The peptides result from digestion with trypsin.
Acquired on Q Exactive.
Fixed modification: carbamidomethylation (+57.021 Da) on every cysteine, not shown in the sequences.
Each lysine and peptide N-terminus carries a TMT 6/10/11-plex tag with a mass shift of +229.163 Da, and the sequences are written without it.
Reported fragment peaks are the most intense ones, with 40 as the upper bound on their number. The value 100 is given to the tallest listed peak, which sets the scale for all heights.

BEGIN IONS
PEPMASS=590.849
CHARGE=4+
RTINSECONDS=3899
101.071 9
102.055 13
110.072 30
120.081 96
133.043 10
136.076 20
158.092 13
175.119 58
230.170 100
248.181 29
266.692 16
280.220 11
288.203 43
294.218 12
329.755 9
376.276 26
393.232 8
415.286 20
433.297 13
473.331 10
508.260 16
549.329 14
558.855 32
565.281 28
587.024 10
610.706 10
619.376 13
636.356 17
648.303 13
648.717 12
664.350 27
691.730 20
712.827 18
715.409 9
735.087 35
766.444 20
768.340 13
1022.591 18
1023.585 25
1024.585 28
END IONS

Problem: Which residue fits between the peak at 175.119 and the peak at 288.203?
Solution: The observed gap, 113.084, agrees with the residue mass of leucine or isoleucine (L/I), 113.084.

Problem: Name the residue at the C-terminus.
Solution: R (arginine).

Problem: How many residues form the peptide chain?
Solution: Residues: 14.

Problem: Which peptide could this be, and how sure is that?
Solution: KVTEENKELANELR, probability 99%

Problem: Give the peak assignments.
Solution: 230.170 is cleaved tag, 175.119 is y1, 288.203 is y2, 691.730 is b12³⁺, 549.329 is b8³⁺, 102.055 is imm E, 158.092 is y1-NH3, 294.218 is b1²⁺, 648.717 is b11³⁺, 587.024 is b9³⁺, 610.706 is b10³⁺, 715.409 is y6

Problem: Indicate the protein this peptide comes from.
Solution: Thrombospondin-1 (THBS1, Q28178), residues 300 to 313.

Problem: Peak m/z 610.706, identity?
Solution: The peak at m/z 610.706 comes from b10³⁺, that is, the first 10 residues (KVTEENKELA), charge 3+.